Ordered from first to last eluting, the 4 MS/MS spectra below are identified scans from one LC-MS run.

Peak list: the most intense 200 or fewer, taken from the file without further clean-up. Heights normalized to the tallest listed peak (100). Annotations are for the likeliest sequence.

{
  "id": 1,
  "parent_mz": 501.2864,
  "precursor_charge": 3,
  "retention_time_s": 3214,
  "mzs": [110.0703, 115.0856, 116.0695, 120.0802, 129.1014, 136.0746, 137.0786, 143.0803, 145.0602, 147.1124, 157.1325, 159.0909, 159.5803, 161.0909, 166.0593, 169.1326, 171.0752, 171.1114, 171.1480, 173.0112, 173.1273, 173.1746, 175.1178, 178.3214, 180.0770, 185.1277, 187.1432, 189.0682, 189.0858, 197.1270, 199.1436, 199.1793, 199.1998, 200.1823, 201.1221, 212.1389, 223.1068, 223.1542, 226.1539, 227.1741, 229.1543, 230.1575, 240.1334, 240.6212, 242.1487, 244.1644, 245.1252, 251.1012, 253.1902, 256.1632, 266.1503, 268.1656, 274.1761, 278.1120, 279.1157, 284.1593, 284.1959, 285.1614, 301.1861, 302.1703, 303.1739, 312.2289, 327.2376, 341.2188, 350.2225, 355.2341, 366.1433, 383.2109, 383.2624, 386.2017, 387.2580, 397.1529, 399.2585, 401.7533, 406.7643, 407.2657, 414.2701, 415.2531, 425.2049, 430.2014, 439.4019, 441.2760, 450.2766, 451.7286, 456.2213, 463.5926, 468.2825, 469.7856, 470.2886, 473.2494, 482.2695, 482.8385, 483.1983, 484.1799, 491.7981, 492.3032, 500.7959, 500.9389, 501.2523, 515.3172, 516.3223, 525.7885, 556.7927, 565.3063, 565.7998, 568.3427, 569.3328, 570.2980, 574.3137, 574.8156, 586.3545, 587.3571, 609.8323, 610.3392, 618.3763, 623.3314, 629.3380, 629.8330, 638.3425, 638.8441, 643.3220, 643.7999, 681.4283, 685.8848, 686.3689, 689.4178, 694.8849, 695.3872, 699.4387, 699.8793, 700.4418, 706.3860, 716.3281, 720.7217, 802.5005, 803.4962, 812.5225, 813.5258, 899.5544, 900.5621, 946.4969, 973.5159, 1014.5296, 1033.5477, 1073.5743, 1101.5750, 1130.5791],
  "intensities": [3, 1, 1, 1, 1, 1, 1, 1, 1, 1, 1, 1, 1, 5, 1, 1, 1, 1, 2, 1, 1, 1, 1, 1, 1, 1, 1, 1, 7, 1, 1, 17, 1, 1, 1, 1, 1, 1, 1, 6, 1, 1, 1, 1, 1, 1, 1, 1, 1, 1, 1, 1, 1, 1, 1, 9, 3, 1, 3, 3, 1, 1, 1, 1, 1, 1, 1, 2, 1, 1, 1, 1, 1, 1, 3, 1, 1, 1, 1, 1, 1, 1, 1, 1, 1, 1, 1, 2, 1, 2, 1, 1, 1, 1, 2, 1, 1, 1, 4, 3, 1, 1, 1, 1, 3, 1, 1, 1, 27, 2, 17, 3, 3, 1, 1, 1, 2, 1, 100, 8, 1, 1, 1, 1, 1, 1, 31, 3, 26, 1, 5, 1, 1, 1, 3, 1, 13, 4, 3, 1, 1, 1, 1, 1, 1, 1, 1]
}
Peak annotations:
Imm-F: 120.0802
int(LG): 171.1114
int(LS-CO): 173.1273
y1: 175.1178
a2: 199.1793
a2 isotope: 200.1823
int(LS): 201.1221
b2: 227.1741
int(LGA): 242.1487
y2-NH3: 245.1252
b3: 284.1959
a4: 327.2376
b4: 355.2341
y13 3+: 463.5926
y8 2+: 482.2695
y9 2+: 525.7885
y10-H2O 2+: 565.3063
y10-NH3 2+: 565.7998
y10 2+: 574.3137
y10 2+ isotope: 574.8156
y11 2+: 609.8323
y11 2+ isotope: 610.3392
y12-H2O 2+: 629.3380
y12 2+: 638.3425
y12 2+ isotope: 638.8441
y13-H2O 2+: 685.8848
y13-NH3 2+: 686.3689
y13 2+: 694.8849
y13 2+ isotope: 695.3872
y6: 706.3860
y9-NH3: 1033.5477
Candidate sequences:
* ILGAPSTRPSFLSR - 90%
Calculated mass: 1500.8413 Da | Precursor error: -2.6 ppm | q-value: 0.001
Probably co-isolated: TSIIATIGPK [z=2] - y1 147.1124, b2 189.0858, y2 244.1644, y3 301.1861, b3 302.1703, y4 414.2701, b4 415.2531, y5 515.3172, y6 586.3545, y7 699.4387, y8 812.5225, y9 899.5544

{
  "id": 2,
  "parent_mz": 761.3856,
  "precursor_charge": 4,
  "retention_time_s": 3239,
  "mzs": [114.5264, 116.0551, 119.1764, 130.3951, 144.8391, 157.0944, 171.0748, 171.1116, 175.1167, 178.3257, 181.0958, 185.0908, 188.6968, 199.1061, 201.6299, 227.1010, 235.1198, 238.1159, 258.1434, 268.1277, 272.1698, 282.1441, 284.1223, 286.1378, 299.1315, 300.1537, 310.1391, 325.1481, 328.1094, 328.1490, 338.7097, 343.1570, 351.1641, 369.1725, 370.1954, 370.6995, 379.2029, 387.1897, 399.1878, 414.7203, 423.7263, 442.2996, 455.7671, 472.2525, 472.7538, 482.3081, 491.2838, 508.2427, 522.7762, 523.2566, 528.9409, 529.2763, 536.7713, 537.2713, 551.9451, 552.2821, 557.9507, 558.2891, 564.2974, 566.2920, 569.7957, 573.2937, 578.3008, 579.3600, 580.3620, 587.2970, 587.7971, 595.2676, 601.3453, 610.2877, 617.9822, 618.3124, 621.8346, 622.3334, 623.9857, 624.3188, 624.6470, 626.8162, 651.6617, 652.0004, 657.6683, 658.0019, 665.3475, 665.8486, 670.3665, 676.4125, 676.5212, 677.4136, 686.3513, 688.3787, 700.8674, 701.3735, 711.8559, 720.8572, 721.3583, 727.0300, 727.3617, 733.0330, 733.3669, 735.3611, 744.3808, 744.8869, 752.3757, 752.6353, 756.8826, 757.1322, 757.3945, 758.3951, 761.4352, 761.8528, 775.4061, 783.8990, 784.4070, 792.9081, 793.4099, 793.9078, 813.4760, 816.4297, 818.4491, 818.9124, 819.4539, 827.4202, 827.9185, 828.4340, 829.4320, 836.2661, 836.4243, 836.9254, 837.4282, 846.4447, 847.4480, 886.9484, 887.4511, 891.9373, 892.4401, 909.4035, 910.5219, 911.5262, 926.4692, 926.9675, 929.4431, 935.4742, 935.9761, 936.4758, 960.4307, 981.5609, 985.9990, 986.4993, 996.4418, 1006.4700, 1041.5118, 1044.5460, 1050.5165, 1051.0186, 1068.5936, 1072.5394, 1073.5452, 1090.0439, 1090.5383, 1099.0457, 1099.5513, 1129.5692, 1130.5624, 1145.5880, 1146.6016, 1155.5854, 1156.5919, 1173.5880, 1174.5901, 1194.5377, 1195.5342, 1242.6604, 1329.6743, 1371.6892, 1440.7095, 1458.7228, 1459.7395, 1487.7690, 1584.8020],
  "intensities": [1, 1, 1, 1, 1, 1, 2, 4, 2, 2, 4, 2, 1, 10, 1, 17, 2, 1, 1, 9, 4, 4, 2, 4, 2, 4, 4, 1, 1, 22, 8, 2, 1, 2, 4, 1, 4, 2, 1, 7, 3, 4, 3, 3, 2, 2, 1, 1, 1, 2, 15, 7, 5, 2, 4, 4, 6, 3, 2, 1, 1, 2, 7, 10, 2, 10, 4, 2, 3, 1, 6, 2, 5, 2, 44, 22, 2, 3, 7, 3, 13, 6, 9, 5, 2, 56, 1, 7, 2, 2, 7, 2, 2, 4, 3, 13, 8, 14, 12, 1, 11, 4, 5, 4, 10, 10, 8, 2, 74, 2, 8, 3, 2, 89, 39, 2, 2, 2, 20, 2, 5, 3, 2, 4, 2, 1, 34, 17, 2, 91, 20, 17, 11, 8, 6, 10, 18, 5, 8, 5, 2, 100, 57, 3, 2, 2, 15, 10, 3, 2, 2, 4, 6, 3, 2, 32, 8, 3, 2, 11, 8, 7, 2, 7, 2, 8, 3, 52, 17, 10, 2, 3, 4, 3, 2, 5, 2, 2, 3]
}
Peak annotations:
int(TP-CO): 171.1116
y1: 175.1167
int(TP-H2O): 181.0958
int(SP): 185.0908
int(TP): 199.1061
int(PE): 227.1010
int(PH): 235.1198
int(PTS-H2O): 268.1277
y2: 272.1698
int(TPT-H2O): 282.1441
int(PTS): 286.1378
int(TPT): 300.1537
int(PET-H2O): 310.1391
int(PET): 328.1490
y6 2+: 338.7097
b7-H2O 2+: 379.2029
int(TPTS): 387.1897
int(APET): 399.1878
b8-H2O 2+: 414.7203
b8 2+: 423.7263
y8 2+: 455.7671
b9 2+: 472.2525
b9 2+ isotope: 472.7538
y4: 482.3081
y9 2+: 491.2838
y16 3+: 528.9409
y16 3+ isotope: 529.2763
b10 2+: 536.7713
b10 2+ isotope: 537.2713
y17 3+: 557.9507
y17 3+ isotope: 558.2891
y5: 579.3600
y5 isotope: 580.3620
b11 2+: 587.2970
b11 2+ isotope: 587.7971
b5: 601.3453
y12 2+: 621.8346
y12 2+ isotope: 622.3334
y19 3+: 623.9857
y19 3+ isotope: 624.3188
b12-H2O 2+: 626.8162
y20 3+: 657.6683
y20 3+ isotope: 658.0019
y13 2+: 665.3475
y13 2+ isotope: 665.8486
b6-H2O: 670.3665
y6: 676.4125
y6 isotope: 677.4136
b13 2+: 686.3513
b6: 688.3787
y14 2+: 700.8674
y14 2+ isotope: 701.3735
b14-H2O 2+: 720.8572
b14-H2O 2+ isotope: 721.3583
y22 3+: 733.0330
y22 3+ isotope: 733.3669
y15 2+: 744.3808
y15 2+ isotope: 744.8869
parent-H2O 4+: 756.8826
parent-NH3 4+: 757.1322
b7-H2O: 757.3945
b7-H2O isotope: 758.3951
b7: 775.4061
y16-H2O 2+: 783.8990
y16-H2O 2+ isotope: 784.4070
y16 2+: 792.9081
y16 2+ isotope: 793.4099
y16 2+ 2nd isotope: 793.9078
y7: 813.4760
a8: 818.4491
a8 isotope: 819.4539
y17-H2O 2+: 827.4202
y17-H2O 2+ isotope: 827.9185
b8-H2O: 828.4340
b8-H2O isotope: 829.4320
y17 2+: 836.4243
y17 2+ isotope: 836.9254
y17 2+ 2nd isotope: 837.4282
b8: 846.4447
b8 isotope: 847.4480
y18 2+: 886.9484
y18 2+ isotope: 887.4511
b18-H2O 2+: 891.9373
b18-H2O 2+ isotope: 892.4401
y8: 910.5219
y8 isotope: 911.5262
b9-NH3: 926.4692
y19 2+: 935.4742
y19 2+ isotope: 935.9761
y19 2+ 2nd isotope: 936.4758
y9: 981.5609
y20 2+: 985.9990
y20 2+ isotope: 986.4993
y21-H2O 2+: 1041.5118
a10: 1044.5460
y21 2+: 1050.5165
y21 2+ isotope: 1051.0186
y10: 1068.5936
b10: 1072.5394
b10 isotope: 1073.5452
y22-H2O 2+: 1090.0439
y22-H2O 2+ isotope: 1090.5383
y22 2+: 1099.0457
y22 2+ isotope: 1099.5513
a11: 1145.5880
b11-H2O: 1155.5854
b11-H2O isotope: 1156.5919
b11: 1173.5880
b11 isotope: 1174.5901
y12: 1242.6604
b13: 1371.6892
b14-H2O: 1440.7095
b14: 1458.7228
y15: 1487.7690
y16: 1584.8020
Candidate sequences:
* RPFSLSSAPETPTSPSASSSSAPHPPPLPR - 99%
Calculated mass: 3041.5207 Da | Precursor error: -2.4 ppm | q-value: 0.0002

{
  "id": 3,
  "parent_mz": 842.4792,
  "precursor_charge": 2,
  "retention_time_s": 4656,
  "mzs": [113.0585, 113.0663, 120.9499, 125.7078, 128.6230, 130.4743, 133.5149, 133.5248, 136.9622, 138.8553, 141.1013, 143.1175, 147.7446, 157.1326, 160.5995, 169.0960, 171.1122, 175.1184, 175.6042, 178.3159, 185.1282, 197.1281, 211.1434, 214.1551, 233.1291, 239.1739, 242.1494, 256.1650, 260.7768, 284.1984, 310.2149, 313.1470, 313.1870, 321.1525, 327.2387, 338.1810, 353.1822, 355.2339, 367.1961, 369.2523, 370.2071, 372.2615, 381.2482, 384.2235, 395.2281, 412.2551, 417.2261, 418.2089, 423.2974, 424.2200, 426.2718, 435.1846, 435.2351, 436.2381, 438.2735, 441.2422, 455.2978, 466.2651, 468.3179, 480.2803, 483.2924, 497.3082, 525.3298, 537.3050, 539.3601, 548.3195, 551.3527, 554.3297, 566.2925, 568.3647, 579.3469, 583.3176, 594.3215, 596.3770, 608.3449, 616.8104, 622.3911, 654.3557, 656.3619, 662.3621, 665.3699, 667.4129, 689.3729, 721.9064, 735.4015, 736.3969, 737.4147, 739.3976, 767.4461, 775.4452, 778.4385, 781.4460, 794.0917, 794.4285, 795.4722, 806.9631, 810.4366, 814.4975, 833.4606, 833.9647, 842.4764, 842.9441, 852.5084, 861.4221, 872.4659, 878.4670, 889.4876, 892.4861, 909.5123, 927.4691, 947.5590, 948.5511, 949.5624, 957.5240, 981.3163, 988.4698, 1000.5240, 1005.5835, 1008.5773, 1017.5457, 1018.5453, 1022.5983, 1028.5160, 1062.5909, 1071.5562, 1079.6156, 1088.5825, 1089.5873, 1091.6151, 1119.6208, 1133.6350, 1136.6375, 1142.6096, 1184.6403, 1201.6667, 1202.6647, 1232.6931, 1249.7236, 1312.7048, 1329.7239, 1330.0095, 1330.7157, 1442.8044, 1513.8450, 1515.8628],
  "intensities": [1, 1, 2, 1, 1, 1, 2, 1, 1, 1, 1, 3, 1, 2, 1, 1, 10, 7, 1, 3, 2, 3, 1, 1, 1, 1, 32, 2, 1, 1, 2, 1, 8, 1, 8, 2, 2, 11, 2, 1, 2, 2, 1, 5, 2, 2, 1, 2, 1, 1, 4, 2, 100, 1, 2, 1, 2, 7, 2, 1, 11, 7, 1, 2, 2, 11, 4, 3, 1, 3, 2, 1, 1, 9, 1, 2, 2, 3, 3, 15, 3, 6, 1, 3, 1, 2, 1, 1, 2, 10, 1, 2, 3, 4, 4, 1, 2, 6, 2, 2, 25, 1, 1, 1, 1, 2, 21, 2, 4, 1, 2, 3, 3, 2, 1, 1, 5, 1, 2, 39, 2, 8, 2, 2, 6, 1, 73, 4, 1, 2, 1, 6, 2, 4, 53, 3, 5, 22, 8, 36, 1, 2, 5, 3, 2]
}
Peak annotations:
a2: 143.1175
int(AL-CO): 157.1326
b2: 171.1122
y1: 175.1184
int(AL): 185.1282
int(IP): 211.1434
a3: 214.1551
b3: 242.1494
int(AAL): 256.1650
int(ALQ): 313.1870
y2-NH3: 321.1525
a4: 327.2387
y2: 338.1810
b4: 355.2339
int(AALQ): 384.2235
y3-H2O: 417.2261
y3-NH3: 418.2089
int(ALQL): 426.2718
y3: 435.2351
y3 isotope: 436.2381
int(LNIP): 438.2735
int(QLAQ): 441.2422
a5: 455.2978
b5-NH3: 466.2651
b5: 483.2924
y4: 548.3195
b6-NH3: 579.3469
b6: 596.3770
y5: 662.3621
y11 2+: 665.3699
b7: 667.4129
y12 2+: 721.9064
y6: 775.4452
b8-NH3: 778.4385
b8: 795.4722
parent 2+: 842.4764
y7-NH3: 872.4659
y7: 889.4876
b9-NH3: 892.4861
b9: 909.5123
y8-NH3: 1000.5240
y8: 1017.5457
y8 isotope: 1018.5453
b10: 1022.5983
y9-NH3: 1071.5562
y9: 1088.5825
y9 isotope: 1089.5873
b11-NH3: 1119.6208
b11: 1136.6375
y10-NH3: 1184.6403
y10: 1201.6667
y10 isotope: 1202.6647
b12-NH3: 1232.6931
b12: 1249.7236
y11-NH3: 1312.7048
y11: 1329.7239
y11 isotope: 1330.7157
y12: 1442.8044
y13: 1513.8450
Candidate sequences:
* VAALQLAQNLNIPYR - 99%
Calculated mass: 1682.9468 Da | Precursor error: -1.7 ppm | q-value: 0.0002

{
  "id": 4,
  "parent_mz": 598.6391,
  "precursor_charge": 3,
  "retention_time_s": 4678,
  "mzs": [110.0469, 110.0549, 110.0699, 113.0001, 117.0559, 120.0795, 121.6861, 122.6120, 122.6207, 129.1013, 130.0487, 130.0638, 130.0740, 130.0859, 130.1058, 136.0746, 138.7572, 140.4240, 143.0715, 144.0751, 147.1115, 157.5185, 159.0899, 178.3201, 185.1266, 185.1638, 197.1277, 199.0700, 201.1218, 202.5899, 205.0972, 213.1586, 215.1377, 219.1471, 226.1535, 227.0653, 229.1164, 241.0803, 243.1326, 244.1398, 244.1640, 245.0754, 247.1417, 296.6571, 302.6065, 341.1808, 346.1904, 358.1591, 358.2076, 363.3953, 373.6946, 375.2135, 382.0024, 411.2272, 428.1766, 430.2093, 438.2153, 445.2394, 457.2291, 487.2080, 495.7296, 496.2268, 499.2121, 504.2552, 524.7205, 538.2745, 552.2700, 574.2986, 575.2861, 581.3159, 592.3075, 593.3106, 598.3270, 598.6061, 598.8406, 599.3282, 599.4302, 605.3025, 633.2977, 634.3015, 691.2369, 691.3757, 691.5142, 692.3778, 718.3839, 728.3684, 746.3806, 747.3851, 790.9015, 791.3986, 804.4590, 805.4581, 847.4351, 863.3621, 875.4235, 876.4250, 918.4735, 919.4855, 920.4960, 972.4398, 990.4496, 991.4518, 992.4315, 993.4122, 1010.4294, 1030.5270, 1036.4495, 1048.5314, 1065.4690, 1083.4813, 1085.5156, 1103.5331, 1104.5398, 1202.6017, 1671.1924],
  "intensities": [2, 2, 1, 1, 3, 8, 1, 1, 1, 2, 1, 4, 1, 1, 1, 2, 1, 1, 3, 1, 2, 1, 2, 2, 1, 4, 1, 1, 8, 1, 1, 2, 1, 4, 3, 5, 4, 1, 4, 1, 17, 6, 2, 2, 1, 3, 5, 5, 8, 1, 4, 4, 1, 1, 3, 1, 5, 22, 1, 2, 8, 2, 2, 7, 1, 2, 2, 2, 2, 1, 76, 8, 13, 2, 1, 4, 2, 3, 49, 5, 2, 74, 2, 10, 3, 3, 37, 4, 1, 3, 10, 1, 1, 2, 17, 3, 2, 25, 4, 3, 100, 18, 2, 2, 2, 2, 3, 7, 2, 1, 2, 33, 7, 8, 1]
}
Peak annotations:
Imm-F: 120.0795
y1-H2O: 129.1013
y1-NH3: 130.0859
y1: 147.1115
int(IV-CO): 185.1638
int(DI-CO): 201.1218
int(IV): 213.1586
int(EL-CO): 215.1377
int(VF-CO): 219.1471
y2-H2O: 226.1535
int(ED-H2O): 227.0653
int(DI): 229.1164
int(EL): 243.1326
y2: 244.1640
int(ED): 245.0754
int(VF): 247.1417
y5 2+: 296.6571
y3-NH3: 341.1808
y6 2+: 346.1904
int(LED): 358.1591
y3: 358.2076
b6 2+: 373.6946
b3: 375.2135
b7 2+: 438.2153
y4: 445.2394
int(EDIV): 457.2291
b8 2+: 495.7296
b8 2+ isotope: 496.2268
b4: 504.2552
b9 2+: 552.2700
y5-H2O: 574.2986
y5-NH3: 575.2861
y5: 592.3075
y5 isotope: 593.3106
a5: 605.3025
b5: 633.2977
b5 isotope: 634.3015
y6: 691.3757
y6 isotope: 692.3778
a6: 718.3839
b6-H2O: 728.3684
b6: 746.3806
b6 isotope: 747.3851
y7: 804.4590
y7 isotope: 805.4581
b7: 875.4235
b7 isotope: 876.4250
y8: 919.4855
y8 isotope: 920.4960
b8-H2O: 972.4398
b8: 990.4496
b8 isotope: 991.4518
y9-H2O: 1030.5270
y9: 1048.5314
b9-H2O: 1085.5156
b9: 1103.5331
b9 isotope: 1104.5398
b10: 1202.6017
Candidate sequences:
* RAFEELEDIVFSNPK - 99%
Calculated mass: 1792.8996 Da | Precursor error: -2.3 ppm | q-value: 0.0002

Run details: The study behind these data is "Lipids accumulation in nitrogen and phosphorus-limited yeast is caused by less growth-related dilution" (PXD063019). The study's record names Yarrowia lipolytica and Rhodotorula toruloides. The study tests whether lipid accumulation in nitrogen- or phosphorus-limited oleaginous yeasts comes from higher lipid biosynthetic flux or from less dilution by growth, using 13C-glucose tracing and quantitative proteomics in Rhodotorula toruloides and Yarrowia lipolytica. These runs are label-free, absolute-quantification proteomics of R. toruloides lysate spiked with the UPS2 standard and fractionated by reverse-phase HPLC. Sample details: strain: IFO0880; material: cells; method: label-free data-dependent acquisition, Orbitrap Fusion Lumos. Protein cleavage by trypsin. Ions fragmented via HCD.